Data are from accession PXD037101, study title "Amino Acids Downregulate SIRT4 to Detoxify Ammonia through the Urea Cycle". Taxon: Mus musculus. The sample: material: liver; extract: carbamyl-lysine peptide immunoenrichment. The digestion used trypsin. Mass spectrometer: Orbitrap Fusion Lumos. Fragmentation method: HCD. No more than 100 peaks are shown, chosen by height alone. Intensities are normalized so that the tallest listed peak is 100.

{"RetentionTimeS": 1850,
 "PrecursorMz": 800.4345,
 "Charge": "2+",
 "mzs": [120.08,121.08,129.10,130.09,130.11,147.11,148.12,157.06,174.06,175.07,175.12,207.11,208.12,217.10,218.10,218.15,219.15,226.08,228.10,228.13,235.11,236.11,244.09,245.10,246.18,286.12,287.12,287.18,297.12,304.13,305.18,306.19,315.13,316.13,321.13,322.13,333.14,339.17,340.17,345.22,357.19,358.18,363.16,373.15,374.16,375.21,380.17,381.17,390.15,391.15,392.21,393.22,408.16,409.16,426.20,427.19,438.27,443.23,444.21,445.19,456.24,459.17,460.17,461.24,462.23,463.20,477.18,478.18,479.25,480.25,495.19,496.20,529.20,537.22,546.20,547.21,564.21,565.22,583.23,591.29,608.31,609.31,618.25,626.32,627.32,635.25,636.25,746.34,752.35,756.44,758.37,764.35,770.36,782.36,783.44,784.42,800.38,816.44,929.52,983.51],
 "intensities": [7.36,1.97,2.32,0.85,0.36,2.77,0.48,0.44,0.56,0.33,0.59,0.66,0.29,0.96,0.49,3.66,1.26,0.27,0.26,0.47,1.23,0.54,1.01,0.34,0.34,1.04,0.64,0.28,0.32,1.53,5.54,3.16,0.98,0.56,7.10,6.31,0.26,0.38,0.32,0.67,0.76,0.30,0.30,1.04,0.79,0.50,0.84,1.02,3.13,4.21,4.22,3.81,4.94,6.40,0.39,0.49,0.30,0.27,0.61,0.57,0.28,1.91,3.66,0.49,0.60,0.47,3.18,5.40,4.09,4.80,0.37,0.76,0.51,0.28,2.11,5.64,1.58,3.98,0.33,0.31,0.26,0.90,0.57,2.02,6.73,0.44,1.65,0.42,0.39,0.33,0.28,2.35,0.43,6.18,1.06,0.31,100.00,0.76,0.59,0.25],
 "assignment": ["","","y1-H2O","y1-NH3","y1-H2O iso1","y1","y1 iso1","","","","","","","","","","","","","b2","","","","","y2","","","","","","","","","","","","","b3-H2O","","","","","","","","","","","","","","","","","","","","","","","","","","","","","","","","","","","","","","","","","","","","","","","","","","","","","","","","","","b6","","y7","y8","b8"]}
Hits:
  LNEEK(cam)IAQLEEVK	40%
Neutral mass: 1598.854 Da